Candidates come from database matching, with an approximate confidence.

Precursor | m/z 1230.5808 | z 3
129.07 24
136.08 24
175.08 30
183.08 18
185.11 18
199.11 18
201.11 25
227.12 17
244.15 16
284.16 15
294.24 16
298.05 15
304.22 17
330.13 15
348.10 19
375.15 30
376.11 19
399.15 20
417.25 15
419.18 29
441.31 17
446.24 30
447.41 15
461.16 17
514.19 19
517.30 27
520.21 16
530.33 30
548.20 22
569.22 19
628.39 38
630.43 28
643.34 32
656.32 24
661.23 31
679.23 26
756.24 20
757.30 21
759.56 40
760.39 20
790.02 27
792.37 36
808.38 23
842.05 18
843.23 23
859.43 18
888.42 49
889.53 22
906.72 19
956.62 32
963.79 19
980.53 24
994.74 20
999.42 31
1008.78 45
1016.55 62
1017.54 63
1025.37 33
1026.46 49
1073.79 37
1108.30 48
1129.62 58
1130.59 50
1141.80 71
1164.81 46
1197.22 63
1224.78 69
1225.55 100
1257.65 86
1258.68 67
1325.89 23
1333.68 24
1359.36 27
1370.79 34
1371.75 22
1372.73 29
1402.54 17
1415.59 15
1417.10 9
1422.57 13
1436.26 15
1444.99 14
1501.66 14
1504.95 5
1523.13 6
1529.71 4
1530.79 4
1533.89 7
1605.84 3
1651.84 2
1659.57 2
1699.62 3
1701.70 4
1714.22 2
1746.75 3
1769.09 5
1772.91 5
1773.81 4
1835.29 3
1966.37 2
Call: TPAEDEMSLKNESLEGFEGNEDLQKELSQFFK (0.90)
Modified residues: none
Molecular formula: C160H245N39O59S
Theoretical neutral mass: 3688.7091 Da
Precursor error: +3.1 ppm
Matched intensity: 26%
Bond coverage: 13 of 31
Protein match: ALMS1, centrosome and basal body associated (Alms1, A0A1D5RMI8)
Organism: Mus musculus
Residues whose order the peaks leave open: A3-E4, M7-S13, L14-E15, G16-E18, G19-Q24, K25-L27, F31-K32
Fragment matches:
mz,ion
129.07,y1-H2O
199.11,b2
294.24,y2
399.15,b4
441.31,y3
514.19,b5
569.22,y4
643.34,b6
656.32,y5
756.24,b7-H2O
842.05,y14^2
843.23,b8-H2O
1008.78,y17^2
1016.55,y26^3
1026.46,y8
1129.62,y19^2
1164.81,y30^3
1197.22,y31^3
1224.78,prec-H2O^3
1415.59,b13-NH3 or y24^2
1701.70,y29-H2O^2
1746.75,y30^2

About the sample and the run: The sample was obtained from Mus musculus. Conditions of this sample: strain: TX1072 female embryonic stem cell line or derived clone; material: embryonic stem cell nuclear extract; extract: anti-FLAG immunoprecipitation, on-bead digest. The digestion used trypsin. Instrument used: Orbitrap Fusion. Fragmentation used: HCD. Fragment masses are of low resolution, good to about 0.5 m/z.